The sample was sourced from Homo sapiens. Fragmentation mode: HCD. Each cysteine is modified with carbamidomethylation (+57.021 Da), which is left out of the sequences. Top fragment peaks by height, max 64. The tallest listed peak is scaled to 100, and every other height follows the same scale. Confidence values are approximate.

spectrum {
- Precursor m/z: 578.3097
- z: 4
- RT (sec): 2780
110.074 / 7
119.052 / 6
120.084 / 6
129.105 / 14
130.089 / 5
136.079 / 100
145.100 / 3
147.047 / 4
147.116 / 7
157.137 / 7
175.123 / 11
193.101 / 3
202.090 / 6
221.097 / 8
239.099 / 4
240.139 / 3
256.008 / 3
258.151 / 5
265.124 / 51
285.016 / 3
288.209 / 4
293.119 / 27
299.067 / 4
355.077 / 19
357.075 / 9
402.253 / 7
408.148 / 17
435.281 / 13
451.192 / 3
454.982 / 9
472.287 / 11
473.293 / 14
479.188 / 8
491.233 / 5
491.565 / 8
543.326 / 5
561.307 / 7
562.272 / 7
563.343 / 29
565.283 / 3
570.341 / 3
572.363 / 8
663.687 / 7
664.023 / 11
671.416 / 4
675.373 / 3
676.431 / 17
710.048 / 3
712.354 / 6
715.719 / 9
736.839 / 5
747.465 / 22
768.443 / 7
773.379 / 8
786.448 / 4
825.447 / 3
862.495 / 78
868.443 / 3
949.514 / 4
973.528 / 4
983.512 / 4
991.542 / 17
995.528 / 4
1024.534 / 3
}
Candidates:
1) (carb)-VALALIESGMKYEDAIQFIR (45%)
Marked peaks: imm(F) at 120.084, imm(Y) at 136.079, y2 at 288.209, y6 at 747.465, b14-18^2 at 773.379, y7 at 862.495, y8-18 at 973.528, y17-18^2 at 983.512